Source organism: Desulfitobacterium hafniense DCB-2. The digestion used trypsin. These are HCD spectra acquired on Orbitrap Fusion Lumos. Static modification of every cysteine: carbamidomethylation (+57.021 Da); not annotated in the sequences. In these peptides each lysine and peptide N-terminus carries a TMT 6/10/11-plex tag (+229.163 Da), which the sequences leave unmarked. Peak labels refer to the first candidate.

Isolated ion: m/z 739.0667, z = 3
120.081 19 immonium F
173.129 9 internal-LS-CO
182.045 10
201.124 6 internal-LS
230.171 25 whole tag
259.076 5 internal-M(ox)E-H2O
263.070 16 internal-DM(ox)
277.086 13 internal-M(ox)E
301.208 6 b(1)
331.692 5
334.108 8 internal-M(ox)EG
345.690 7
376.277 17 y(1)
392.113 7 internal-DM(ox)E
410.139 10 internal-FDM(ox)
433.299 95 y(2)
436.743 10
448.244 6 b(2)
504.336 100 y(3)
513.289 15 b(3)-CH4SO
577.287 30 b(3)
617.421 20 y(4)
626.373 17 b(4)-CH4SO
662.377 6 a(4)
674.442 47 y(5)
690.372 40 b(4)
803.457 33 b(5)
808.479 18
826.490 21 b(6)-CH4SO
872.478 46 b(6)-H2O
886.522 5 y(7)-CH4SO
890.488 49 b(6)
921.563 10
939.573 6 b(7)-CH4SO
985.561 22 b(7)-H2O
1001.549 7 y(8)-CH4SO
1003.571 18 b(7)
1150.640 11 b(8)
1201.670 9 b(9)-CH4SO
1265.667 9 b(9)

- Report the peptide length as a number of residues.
  It contains 16 residues.

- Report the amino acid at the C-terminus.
  K, lysine.

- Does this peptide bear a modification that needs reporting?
  Yes, this peptide carries oxidation on M2 and oxidation on M10.

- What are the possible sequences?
  1) AM(ox)ELLSIFDM(ox)EGLAGK: very high

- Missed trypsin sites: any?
  None were missed.

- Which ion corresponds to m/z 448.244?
  That peak, m/z 448.244, is b(2): the first 2 residues (AM), charge 1+.